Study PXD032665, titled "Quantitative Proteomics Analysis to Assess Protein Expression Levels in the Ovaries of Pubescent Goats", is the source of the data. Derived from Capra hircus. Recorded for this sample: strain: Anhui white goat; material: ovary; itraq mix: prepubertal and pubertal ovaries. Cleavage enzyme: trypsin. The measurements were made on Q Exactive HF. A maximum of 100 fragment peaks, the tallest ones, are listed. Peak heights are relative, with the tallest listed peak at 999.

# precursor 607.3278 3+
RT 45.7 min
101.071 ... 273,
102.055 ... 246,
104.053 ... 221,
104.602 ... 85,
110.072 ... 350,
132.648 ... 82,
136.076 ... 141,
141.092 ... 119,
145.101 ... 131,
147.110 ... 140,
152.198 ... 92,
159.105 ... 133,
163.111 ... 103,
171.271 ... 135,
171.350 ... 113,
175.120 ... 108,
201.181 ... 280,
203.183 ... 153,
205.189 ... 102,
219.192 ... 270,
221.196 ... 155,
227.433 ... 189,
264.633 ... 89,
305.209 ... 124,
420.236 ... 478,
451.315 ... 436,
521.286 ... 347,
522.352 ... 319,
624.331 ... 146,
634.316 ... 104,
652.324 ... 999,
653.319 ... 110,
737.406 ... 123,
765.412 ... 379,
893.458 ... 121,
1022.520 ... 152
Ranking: {"(itraq8)-DTMLQEFEAK(itraq8)": "99%"}
Modifications: an iTRAQ 8-plex tag on the N-terminus and an iTRAQ 8-plex tag on K10
Fragment annotation:
ion	m/z
Imm-Q	101.07
Imm-E	102.06
Imm-M	104.05
intact tag	305.21
b1	420.24
y1	451.32
b2	521.29
y2	522.35
a3	624.33
b3-H2O	634.32
b3	652.32
b4	765.41
b5	893.46
b6	1022.52